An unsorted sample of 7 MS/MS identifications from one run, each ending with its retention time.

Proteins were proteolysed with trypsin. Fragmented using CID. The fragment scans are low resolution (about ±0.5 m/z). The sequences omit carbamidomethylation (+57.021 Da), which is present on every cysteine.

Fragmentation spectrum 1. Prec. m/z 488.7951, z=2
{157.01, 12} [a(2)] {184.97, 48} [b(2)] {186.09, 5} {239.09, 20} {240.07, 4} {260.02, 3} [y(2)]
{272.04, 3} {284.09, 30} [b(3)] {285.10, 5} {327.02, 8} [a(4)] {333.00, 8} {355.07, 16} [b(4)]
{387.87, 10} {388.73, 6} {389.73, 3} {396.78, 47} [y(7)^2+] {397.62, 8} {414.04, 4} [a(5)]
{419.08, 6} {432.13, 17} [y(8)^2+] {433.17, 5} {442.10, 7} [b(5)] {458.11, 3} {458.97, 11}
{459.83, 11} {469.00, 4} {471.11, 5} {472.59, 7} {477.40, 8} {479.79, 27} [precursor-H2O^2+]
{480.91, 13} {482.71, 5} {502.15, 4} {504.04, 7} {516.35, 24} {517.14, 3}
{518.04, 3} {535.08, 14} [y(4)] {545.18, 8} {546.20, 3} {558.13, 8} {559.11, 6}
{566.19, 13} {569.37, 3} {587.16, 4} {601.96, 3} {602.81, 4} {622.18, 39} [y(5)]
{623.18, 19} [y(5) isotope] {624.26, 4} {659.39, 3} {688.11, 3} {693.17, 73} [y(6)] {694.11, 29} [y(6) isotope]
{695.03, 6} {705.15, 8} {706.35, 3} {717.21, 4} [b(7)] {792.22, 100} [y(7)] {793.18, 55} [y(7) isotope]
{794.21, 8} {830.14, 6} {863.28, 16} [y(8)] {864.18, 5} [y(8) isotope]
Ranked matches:
1. IAVASFQLK	99%
tR = 48.9 min

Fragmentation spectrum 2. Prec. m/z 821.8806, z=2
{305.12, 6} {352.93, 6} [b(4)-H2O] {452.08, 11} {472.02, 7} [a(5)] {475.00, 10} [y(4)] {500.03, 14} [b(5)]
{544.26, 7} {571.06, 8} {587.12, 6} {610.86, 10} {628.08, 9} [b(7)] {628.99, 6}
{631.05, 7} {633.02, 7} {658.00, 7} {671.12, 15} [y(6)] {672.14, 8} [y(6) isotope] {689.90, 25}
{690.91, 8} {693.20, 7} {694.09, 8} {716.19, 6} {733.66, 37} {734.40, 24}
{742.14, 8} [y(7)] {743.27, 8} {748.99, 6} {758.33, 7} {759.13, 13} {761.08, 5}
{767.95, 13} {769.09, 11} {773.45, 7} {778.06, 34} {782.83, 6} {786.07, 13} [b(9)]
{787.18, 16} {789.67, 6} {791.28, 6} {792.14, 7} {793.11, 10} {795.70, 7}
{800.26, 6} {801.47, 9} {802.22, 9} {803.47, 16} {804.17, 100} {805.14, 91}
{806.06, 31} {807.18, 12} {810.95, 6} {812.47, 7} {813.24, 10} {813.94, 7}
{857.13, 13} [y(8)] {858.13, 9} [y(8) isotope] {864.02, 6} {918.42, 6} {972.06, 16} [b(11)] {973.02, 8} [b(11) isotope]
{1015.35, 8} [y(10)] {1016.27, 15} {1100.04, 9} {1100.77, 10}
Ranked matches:
1. (pyro)-QTASEGASADAPVAQEK	99%
tR = 30.9 min

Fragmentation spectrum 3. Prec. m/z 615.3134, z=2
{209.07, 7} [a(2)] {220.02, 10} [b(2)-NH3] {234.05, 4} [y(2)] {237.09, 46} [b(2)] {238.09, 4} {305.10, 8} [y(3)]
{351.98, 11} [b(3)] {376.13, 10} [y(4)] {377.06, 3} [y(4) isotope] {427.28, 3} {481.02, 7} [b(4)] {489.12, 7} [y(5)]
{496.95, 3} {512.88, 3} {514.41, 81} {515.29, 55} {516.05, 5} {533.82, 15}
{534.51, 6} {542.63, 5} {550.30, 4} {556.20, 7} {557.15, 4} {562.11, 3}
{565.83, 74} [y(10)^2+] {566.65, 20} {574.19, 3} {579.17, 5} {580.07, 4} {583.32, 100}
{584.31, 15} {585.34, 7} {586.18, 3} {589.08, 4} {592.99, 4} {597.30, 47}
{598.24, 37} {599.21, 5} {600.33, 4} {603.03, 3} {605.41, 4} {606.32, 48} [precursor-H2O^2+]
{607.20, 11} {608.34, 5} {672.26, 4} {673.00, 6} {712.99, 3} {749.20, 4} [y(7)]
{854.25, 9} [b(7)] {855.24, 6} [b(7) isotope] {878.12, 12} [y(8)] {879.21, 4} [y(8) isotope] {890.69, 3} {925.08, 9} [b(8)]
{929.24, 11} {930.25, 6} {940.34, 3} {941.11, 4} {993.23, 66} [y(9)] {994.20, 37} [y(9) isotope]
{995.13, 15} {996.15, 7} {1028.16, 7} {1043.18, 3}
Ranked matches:
1. VHDEM(ox)LLAASK	99%
tR = 25.1 min

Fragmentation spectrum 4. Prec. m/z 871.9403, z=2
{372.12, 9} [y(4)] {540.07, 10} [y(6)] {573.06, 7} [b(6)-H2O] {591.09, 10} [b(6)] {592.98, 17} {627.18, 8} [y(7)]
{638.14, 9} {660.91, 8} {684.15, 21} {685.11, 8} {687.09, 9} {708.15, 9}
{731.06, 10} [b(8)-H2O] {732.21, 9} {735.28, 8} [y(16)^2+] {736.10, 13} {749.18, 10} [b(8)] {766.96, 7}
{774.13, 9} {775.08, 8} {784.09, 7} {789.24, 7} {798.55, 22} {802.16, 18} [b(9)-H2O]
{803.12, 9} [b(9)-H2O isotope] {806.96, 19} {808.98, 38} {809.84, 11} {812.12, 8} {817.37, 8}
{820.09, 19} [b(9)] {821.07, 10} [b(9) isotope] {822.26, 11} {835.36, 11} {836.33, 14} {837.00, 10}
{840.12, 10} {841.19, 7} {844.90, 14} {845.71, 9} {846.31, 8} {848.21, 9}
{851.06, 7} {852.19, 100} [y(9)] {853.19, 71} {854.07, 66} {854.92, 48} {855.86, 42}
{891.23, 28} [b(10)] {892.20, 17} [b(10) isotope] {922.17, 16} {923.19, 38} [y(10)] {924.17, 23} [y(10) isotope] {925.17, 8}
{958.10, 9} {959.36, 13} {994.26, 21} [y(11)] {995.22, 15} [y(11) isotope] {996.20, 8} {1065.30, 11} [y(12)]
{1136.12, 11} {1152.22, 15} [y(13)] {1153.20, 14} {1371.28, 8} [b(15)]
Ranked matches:
1. GTDFAVSAAAPQSPAPAGK	99%
tR = 39.9 min

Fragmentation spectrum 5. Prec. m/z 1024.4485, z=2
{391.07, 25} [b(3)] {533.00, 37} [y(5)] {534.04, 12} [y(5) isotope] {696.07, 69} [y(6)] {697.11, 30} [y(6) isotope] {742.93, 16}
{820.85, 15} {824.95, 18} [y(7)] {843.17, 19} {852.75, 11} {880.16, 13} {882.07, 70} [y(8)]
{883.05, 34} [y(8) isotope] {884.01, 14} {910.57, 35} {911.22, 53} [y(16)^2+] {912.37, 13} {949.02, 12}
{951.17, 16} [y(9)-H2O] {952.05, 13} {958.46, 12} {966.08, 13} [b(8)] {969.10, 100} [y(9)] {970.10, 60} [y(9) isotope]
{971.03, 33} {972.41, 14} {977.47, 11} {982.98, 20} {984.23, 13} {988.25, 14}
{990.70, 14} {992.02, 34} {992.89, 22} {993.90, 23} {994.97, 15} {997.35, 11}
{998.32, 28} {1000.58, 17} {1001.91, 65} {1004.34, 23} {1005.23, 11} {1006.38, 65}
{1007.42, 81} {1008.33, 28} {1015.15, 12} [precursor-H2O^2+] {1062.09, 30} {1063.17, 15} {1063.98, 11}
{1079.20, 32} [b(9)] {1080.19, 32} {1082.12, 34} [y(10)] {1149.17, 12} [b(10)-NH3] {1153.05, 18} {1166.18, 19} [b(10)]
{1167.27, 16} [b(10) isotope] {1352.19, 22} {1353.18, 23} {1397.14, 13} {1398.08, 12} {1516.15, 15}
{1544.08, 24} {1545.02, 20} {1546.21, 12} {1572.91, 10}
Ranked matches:
1. NLYIM(ox)EDALSGEYGEDGR	99%
tR = 55.3 min

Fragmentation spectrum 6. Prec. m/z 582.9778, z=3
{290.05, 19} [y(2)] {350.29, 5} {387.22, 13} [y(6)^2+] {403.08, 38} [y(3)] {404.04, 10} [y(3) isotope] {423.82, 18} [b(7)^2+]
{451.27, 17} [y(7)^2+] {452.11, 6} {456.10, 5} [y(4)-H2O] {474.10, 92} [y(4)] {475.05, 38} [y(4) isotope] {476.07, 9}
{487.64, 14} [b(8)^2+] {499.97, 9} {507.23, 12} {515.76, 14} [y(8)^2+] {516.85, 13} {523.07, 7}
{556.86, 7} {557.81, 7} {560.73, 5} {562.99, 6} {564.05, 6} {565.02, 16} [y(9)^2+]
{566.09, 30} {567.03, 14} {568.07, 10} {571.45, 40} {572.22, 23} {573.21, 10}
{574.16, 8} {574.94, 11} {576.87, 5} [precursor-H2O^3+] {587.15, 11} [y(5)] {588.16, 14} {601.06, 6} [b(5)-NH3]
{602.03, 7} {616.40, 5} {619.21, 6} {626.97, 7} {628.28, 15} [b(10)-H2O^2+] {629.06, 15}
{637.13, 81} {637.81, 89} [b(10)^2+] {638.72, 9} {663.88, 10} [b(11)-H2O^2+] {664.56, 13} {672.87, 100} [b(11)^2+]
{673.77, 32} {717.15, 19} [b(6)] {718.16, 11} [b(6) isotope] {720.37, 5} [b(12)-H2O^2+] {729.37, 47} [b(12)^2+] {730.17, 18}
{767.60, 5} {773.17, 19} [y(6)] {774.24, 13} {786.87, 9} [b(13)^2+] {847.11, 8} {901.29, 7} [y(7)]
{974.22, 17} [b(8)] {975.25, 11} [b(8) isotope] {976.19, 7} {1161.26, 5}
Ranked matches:
1. QQLFTVEQWLALDR	99%
tR = 80.7 min

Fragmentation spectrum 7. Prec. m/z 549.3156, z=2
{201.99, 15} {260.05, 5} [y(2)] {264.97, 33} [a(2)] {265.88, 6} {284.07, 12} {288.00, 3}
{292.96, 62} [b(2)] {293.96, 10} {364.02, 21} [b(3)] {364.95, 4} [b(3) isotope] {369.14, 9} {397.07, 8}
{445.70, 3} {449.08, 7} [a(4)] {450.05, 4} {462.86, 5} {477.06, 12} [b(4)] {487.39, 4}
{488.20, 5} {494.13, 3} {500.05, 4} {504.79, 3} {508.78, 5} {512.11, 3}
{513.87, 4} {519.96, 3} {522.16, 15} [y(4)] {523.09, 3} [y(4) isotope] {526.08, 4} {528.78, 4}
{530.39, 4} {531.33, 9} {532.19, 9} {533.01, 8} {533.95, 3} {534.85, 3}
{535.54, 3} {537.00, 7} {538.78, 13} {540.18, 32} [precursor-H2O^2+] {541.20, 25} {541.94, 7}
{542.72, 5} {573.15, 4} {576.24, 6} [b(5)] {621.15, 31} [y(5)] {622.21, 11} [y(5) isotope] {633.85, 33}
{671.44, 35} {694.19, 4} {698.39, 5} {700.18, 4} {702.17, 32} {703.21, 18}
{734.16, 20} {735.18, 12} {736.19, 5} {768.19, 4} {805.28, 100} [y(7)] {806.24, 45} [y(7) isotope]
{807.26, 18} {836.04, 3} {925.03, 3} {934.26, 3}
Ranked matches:
1. YEAIVYVLK	99%
tR = 54.8 min